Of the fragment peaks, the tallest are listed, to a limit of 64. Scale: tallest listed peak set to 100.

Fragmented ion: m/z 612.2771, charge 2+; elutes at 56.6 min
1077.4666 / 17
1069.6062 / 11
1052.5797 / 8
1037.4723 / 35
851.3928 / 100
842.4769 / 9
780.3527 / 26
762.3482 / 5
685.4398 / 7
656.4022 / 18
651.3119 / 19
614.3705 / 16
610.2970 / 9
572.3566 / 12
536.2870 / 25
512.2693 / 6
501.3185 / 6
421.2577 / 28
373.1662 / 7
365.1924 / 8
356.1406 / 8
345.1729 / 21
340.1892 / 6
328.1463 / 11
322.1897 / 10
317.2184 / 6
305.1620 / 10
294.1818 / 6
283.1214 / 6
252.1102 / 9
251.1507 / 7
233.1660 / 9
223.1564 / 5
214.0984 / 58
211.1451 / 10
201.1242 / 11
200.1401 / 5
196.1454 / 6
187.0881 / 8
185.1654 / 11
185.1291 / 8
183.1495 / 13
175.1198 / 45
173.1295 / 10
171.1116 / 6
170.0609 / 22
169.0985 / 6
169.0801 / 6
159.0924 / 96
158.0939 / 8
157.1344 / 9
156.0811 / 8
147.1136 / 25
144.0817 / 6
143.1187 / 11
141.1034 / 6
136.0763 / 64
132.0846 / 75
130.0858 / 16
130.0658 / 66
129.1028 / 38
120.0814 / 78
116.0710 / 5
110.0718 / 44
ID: WWAEDDVFR [99%]
Formula: C58H74N14O16
Bonds covered: 8 of 8
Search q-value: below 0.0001
Neutral mass: 1222.540 Da
Peaks accounted for:
1077.4666 / 17 [?]
1069.6062 / 11 [?]
1052.5797 / 8 [?]
1037.4723 / 35 [y8]
851.3928 / 100 [y7]
842.4769 / 9 [?]
780.3527 / 26 [y6]
762.3482 / 5 [y6-18]
685.4398 / 7 [?]
656.4022 / 18 [?]
651.3119 / 19 [y5]
614.3705 / 16 [?]
610.2970 / 9 [?]
572.3566 / 12 [?]
536.2870 / 25 [y4]
512.2693 / 6 [?]
501.3185 / 6 [?]
421.2577 / 28 [y3]
373.1662 / 7 [b2]
365.1924 / 8 [?]
356.1406 / 8 [?]
345.1729 / 21 [a2]
340.1892 / 6 [?]
328.1463 / 11 [?]
322.1897 / 10 [y2]
317.2184 / 6 [?]
305.1620 / 10 [y2-17]
294.1818 / 6 [?]
283.1214 / 6 [?]
252.1102 / 9 [?]
251.1507 / 7 [?]
233.1660 / 9 [?]
223.1564 / 5 [?]
214.0984 / 58 [?]
211.1451 / 10 [?]
201.1242 / 11 [?]
200.1401 / 5 [?]
196.1454 / 6 [?]
187.0881 / 8 [?]
185.1654 / 11 [?]
185.1291 / 8 [?]
183.1495 / 13 [?]
175.1198 / 45 [y1]
173.1295 / 10 [?]
171.1116 / 6 [?]
170.0609 / 22 [?]
169.0985 / 6 [?]
169.0801 / 6 [?]
159.0924 / 96 [imm(W)]
158.0939 / 8 [y1-17]
157.1344 / 9 [?]
156.0811 / 8 [?]
147.1136 / 25 [?]
144.0817 / 6 [?]
143.1187 / 11 [?]
141.1034 / 6 [?]
136.0763 / 64 [?]
132.0846 / 75 [?]
130.0858 / 16 [?]
130.0658 / 66 [?]
129.1028 / 38 [?]
120.0814 / 78 [imm(F)]
116.0710 / 5 [?]
110.0718 / 44 [?]

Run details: The protease used was trypsin. Fragment ions were generated by HCD.